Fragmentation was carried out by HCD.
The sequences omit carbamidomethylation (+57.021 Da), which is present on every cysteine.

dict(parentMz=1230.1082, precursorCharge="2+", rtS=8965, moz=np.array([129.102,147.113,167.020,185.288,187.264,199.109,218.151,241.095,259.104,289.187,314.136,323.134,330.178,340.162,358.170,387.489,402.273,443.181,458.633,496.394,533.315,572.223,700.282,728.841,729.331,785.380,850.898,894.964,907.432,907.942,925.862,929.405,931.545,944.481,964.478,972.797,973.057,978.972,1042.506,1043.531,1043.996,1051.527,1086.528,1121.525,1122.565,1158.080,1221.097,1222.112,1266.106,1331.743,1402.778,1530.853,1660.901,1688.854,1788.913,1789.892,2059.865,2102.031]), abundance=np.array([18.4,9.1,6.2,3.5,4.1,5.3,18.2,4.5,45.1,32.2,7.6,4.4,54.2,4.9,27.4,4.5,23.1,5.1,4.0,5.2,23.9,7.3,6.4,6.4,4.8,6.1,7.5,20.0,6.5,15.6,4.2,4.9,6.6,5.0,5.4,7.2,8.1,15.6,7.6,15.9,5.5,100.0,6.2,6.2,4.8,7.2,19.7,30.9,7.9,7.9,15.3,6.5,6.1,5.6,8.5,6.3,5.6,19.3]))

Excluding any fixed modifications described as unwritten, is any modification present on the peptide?
No, there is none to report.

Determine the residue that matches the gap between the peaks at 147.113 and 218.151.
The difference is 71.038, which corresponds to alanine (A), residue mass 71.037.

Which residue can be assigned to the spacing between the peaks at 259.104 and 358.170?
A difference of 99.066 is observed; it matches valine (V), residue mass 99.068.

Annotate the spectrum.
- y1 +K, 147.113
- y2 +A, 218.151
- y3 +A, 289.187
- y4 +L, 402.273
- y5 +M, 533.315
- y8 +REI, 931.545
- y12, 1331.743
- y13 +A, 1402.778
- y14 +Q, 1530.853
- y16 +EE, 1788.913
- y16(2+), 894.964
- y19 +PTD, 2102.031
- y19(2+), 1051.527
- y22(2+) +GGV, 1158.080
- b4, 259.104
- b5 +V, 358.170
- b22(2+), 1121.525
- y1-18, 129.102
- y19-18(2+), 1042.506
- b4-18, 241.095
- b5-18, 340.162
- a5, 330.178
- p-18(2+), 1221.097
- int PT, 199.109
- int PTD, 314.136
- int PTDE, 443.181
- int PTDEE, 572.223
- int PTDEEQ, 700.282

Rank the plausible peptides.
SGGGVPTDEEQATGLEREIMLAAK (near certain)